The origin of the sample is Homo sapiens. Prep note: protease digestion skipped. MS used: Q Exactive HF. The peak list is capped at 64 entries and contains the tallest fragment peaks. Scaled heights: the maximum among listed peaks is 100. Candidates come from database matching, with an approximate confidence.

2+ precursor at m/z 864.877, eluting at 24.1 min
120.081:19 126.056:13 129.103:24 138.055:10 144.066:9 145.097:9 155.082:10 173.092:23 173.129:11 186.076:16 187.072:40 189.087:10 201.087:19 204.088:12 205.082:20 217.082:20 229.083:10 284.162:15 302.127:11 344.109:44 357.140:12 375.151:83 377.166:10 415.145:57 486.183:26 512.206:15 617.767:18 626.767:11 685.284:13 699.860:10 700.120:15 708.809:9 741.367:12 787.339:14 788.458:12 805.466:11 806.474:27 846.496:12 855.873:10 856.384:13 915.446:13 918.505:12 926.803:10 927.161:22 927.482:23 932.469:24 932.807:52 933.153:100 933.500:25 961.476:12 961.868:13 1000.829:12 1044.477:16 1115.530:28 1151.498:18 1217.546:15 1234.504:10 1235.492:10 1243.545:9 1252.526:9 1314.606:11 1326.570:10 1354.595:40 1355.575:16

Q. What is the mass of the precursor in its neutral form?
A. 1727.739 Da, i.e. (m/z − 1.00728) × 2.

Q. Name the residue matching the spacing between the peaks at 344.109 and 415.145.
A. Gap of 71.036 observed, consistent with residue mass 71.037 for alanine (A).

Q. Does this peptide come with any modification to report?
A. Yes, as follows: acetylation on the N-terminus.

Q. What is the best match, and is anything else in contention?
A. [Acetyl]-GEDAAQAEKFQHPGSD - 0.99

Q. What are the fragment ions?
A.
375.151 → y4
512.206 → y5
787.339 → y7
915.446 → y8
1044.477 → y9
1115.530 → y10
1243.545 → y11
1314.606 → y12
229.083 → b2
344.109 → b3
415.145 → b4
486.183 → b5
685.284 → b7
1217.546 → b11
1354.595 → b12
357.140 → y4-H2O
201.087 → a2
855.873 → prec-H2O^2+
120.081 → imm F
856.384 → prec-H2O^2+ 13C
1355.575 → b12 13C

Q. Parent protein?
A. Caveolae-associated protein 2 (CAVIN2, O95810), residues 2 to 17.

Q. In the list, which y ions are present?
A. y4, y5, y7, y8, y9, y10, y11 and y12.

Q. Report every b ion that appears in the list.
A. b2, b3, b4, b5, b7, b11 and b12.

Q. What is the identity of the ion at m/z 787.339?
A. You are looking at y7 at m/z 787.339, which corresponds to the last 7 residues (FQHPGSD), charge 1+.